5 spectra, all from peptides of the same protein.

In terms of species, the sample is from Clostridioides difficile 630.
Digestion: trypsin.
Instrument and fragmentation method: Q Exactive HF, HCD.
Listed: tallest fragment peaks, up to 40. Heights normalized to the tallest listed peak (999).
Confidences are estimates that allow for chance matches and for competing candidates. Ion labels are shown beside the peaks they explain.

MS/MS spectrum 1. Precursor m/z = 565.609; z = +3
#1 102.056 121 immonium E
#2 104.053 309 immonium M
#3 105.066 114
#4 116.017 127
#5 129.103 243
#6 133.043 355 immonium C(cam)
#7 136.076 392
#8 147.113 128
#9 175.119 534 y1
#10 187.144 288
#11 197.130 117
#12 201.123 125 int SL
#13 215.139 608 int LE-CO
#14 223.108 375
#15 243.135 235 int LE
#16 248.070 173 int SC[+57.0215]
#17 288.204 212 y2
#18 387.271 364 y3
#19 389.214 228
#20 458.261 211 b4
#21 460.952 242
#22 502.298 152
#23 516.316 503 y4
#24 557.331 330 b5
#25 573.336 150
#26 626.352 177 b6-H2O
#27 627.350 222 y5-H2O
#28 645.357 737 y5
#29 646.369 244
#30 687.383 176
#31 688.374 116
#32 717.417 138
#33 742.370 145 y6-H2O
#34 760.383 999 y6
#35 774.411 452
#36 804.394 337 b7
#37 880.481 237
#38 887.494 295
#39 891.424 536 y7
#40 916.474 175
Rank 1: KSLEVSC[+57.0215]MDEEVIR (99%)

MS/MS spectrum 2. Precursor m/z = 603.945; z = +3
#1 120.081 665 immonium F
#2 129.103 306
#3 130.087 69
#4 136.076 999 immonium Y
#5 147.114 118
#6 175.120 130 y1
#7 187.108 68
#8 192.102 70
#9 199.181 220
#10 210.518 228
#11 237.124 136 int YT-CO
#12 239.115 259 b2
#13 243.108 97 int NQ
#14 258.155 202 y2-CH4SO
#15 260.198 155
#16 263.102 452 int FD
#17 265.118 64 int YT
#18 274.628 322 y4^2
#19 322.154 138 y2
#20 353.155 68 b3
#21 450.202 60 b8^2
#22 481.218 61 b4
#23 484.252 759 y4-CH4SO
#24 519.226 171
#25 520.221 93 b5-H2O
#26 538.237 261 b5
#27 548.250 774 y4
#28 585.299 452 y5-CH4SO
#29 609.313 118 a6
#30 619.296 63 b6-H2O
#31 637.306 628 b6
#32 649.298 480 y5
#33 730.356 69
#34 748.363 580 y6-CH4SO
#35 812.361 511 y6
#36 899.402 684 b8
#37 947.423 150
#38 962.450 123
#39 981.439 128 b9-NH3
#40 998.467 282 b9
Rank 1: THNQGVFDVYTPEM[+15.9949]R (99%)

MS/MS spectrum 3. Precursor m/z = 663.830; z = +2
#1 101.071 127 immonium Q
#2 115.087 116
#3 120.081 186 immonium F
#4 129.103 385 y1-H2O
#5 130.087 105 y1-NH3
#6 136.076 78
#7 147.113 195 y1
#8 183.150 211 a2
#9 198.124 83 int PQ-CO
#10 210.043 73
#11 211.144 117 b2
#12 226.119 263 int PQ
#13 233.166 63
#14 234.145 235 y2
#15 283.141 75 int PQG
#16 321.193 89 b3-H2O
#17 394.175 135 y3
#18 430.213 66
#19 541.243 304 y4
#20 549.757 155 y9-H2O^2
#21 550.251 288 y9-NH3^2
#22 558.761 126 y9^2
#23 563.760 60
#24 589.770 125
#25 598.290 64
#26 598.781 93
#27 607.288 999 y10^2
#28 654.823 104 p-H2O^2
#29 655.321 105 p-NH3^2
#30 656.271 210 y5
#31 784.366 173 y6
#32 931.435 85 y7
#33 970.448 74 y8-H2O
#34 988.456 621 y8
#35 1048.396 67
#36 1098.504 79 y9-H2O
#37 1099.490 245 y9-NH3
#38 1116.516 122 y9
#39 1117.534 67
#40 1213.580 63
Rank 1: LPQGFKDFC[+57.0215]SK (99%)

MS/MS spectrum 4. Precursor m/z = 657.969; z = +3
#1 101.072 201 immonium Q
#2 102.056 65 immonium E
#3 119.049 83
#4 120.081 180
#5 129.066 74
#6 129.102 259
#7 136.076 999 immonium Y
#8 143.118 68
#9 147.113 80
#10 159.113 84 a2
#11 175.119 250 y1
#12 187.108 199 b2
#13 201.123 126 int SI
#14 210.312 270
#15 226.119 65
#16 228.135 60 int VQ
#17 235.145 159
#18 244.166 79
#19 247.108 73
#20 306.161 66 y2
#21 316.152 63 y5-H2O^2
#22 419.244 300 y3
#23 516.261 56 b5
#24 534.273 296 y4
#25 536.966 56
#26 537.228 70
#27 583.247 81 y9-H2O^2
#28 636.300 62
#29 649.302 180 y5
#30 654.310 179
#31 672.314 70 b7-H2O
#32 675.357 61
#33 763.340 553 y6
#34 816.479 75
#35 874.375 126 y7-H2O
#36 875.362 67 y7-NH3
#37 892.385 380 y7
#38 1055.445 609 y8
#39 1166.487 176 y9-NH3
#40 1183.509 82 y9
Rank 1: VSIDTSSVQYENDDLMR (99%)

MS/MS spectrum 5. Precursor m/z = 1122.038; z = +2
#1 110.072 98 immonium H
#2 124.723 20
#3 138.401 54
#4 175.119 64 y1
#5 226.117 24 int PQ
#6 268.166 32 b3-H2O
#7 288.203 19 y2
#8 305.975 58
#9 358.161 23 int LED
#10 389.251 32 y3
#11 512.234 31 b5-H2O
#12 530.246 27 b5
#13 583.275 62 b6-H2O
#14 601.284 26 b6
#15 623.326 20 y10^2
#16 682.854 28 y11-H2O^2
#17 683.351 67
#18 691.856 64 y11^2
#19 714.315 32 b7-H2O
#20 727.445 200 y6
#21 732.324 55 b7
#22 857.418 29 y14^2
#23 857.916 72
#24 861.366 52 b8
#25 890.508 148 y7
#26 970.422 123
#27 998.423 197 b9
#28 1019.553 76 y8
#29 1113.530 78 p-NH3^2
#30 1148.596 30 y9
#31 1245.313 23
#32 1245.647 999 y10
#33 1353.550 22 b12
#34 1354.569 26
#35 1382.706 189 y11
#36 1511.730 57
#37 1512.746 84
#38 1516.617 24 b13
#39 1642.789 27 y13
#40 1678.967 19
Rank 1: ATLEDAMEHPEEYPQLTIR (99%)

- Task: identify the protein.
  Formate acetyltransferase (plfB, Q189V5).

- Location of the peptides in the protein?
  THNQGVFDVYTPEMR (136-150), KSLEVSCMDEEVIR (194-207), LPQGFKDFCSK (368-378), VSIDTSSVQYENDDLMR (379-395), ATLEDAMEHPEEYPQLTIR (696-714).

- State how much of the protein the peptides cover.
  The covered part amounts to 76 of 743 residues (10%).